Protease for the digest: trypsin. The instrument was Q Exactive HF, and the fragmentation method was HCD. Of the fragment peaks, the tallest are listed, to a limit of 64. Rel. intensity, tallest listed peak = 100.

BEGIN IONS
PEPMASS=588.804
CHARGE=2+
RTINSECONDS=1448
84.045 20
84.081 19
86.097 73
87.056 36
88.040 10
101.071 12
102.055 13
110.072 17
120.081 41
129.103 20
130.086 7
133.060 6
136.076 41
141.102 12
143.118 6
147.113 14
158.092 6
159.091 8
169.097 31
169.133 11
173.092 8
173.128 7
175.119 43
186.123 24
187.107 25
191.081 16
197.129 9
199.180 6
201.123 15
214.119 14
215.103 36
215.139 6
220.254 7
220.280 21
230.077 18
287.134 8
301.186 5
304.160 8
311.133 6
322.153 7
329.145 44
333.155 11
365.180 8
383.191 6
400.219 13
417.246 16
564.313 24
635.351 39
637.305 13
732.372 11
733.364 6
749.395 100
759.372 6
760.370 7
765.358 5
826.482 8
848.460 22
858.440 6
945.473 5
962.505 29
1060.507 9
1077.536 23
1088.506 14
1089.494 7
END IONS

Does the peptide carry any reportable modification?
No, none to report.

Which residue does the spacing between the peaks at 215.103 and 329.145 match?
Peak-to-peak difference 114.042; matches asparagine (N), residue mass 114.043.

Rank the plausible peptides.
VDNVNAFIER
Confidence: very strong

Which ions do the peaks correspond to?
175.119: y1, 304.160: y2, 417.246: y3, 564.313: y4, 635.351: y5, 749.395: y6, 848.460: y7, 962.505: y8, 1077.536: y9, 215.103: b2, 329.145: b3, 158.092: y1-NH3, 287.134: y2-NH3, 400.219: y3-NH3, 732.372: y6-NH3, 945.473: y8-NH3, 1060.507: y9-NH3, 311.133: b3-H2O, 187.107: a2, 186.123: internal NV-CO, 214.119: internal NV, 230.077: internal DN, 333.155: internal NAF, 84.045: E-H2O immonium, 86.097: L/I immonium, 87.056: N immonium, 88.040: D immonium, 102.055: E immonium, 120.081: F immonium

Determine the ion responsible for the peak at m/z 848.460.
The annotation at m/z 848.460 is y7, which stands for the last 7 residues (VNAFIER), charge 1+.

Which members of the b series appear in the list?
b2 and b3.

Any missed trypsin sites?
Missed sites: 0.